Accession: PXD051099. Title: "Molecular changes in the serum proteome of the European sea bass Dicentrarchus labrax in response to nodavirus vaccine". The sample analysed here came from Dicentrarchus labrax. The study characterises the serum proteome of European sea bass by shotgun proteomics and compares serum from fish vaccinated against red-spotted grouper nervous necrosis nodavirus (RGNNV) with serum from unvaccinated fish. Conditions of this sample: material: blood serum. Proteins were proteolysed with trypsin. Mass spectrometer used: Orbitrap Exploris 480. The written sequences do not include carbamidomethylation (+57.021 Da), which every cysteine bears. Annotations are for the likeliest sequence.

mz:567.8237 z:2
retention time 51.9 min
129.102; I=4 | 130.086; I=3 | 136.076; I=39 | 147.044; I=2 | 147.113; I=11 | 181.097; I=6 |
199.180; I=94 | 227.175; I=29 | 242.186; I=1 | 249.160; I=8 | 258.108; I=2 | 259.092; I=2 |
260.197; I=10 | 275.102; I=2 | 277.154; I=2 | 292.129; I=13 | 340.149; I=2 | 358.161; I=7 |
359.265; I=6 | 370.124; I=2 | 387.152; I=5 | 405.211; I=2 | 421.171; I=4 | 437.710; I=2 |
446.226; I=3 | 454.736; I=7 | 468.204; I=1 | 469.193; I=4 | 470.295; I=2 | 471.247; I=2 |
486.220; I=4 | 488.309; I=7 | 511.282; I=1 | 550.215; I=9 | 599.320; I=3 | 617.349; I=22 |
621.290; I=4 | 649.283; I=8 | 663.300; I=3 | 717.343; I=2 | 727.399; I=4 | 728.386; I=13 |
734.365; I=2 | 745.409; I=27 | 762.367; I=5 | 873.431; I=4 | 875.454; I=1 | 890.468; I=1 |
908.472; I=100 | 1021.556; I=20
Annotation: {"129.102": "y1-H2O", "130.086": "y1-NH3", "136.076": "Y immonium", "147.113": "y1", "199.180": "a2", "227.175": "b2", "242.186": "y2-H2O", "249.160": "LY-CO internal", "258.108": "QE internal", "259.092": "EE internal", "260.197": "y2", "277.154": "LY internal", "292.129": "YQ internal", "340.149": "EEV-H2O internal", "358.161": "EEV internal", "359.265": "y3", "387.152": "QEE internal", "405.211": "LYQ internal", "421.171": "YQE internal", "446.226": "y7-NH3 2+", "454.736": "y7 2+", "470.295": "y4-H2O", "471.247": "EEVL internal", "486.220": "QEEV internal", "488.309": "y4", "511.282": "y8 2+", "550.215": "YQEE internal", "617.349": "y5", "727.399": "y6-H2O", "728.386": "y6-NH3", "745.409": "y6", "875.454": "b7", "890.468": "y7-H2O", "908.472": "y7", "1021.556": "y8"}
Candidate sequences:
* LLYQEEVLK [very strong, 99%]
Formula: C53H87N11O16
Calculated mass: 1133.6332 Da
Error: -0.3 ppm
Share of listed intensity explained: 91%
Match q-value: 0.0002
Order taken from the database: none